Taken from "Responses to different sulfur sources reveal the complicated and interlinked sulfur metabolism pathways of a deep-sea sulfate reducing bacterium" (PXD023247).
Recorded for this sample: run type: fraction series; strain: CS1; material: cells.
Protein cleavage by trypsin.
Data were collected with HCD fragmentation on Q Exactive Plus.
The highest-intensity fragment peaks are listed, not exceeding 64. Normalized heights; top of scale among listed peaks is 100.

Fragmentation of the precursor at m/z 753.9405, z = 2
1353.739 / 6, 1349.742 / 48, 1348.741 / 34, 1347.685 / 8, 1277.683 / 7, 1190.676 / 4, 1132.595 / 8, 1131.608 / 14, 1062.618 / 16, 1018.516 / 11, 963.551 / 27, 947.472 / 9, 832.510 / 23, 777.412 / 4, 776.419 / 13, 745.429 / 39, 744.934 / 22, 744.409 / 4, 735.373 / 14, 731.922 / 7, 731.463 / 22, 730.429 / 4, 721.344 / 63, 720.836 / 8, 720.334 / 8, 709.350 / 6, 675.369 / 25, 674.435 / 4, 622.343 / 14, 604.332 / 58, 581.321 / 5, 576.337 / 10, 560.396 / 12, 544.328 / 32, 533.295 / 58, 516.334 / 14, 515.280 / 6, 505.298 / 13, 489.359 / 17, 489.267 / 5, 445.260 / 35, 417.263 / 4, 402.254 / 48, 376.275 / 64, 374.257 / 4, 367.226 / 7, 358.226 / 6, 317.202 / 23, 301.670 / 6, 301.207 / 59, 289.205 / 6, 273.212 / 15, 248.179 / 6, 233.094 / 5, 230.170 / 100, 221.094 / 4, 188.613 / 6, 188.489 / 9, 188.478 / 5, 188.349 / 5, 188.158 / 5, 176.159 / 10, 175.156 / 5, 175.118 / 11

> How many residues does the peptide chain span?
Residue count: 10.

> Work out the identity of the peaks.
230.17 → tag ion
376.28 → y1
745.43 → precursor-NH3++
445.26 → b2
544.33 → b3
963.55 → y7
675.37 → b4
317.20 → b1
832.51 → y6
731.46 → y5
744.93 → precursor-H2O++
489.36 → y2
1062.62 → y8
1131.61 → b9
516.33 → a3
776.42 → b5
560.40 → y3
1018.52 → b8
947.47 → b7
289.21 → a1
1190.68 → y9
417.26 → a2
674.44 → y4

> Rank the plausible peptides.
[TMT6plex]-SQVMTGNAIK[TMT6plex]
Chance of being right: 99%